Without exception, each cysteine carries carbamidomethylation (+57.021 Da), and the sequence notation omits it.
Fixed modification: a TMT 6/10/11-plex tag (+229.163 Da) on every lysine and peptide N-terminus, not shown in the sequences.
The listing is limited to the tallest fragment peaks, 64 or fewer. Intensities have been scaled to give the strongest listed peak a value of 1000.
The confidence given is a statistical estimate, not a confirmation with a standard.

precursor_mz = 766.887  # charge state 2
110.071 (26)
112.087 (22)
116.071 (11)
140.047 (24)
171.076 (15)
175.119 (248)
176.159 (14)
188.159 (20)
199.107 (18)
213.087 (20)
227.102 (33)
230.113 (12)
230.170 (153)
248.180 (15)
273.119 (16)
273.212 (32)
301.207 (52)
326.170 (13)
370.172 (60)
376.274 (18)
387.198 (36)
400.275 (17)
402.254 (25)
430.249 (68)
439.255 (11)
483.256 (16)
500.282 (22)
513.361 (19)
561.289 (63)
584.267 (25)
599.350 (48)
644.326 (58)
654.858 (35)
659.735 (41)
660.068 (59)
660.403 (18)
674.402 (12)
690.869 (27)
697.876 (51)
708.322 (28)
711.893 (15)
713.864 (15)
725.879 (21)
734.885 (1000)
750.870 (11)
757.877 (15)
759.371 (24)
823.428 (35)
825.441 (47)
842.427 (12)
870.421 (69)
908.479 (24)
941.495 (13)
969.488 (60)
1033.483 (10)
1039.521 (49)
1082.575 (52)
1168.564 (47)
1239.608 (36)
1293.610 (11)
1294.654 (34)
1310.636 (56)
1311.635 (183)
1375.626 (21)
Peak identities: {"y_1+": 175.119, "y_3+": 387.198, "y_4+": 500.282, "y_5+": 599.350, "y_7+": 825.441, "b_1+": 301.207, "b_2+": 430.249, "b_3+": 561.289, "b_4+": 708.322, "b_7+": 1033.483, "y_2-NH3+": 273.119, "y_3-NH3+": 370.172, "y_4-NH3+": 483.256, "y_8-CH4SO+": 908.479, "y_9-CH4SO+": 1039.521, "y_10-CH4SO+": 1168.564, "b_4-CH4SO+": 644.326, "b_6-CH4SO+": 870.421, "b_7-CH4SO+": 969.488, "b_8-CH4SO+": 1082.575, "b_10-CH4SO+": 1294.654, "a_1+": 273.212, "a_2+": 402.254, "parent-CH4SO++": 734.885, "parent-H2O++": 757.877, "internal PEV": 326.170, "internal PEVL": 439.255, "imm(R-NH3)": 112.087, "cleaved tag": 230.170}
Sequence: AEMM[Oxidation]PEVLPDR
Chance of being right: 98%
Explained intensity: 71%; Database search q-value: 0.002; Protein's organism: Nematostella vectensis; Measured neutral mass: 1531.759 Da; Order taken from the database: P5-E6, P9-D10

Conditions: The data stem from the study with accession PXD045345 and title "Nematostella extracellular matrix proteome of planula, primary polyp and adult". Taxon: Nematostella vectensis. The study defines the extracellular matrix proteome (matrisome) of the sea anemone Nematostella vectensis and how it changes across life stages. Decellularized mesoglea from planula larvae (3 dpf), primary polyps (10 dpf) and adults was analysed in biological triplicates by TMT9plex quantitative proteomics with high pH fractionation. The protein sample was treated with trypsin for digestion. Instrument of acquisition: Q Exactive.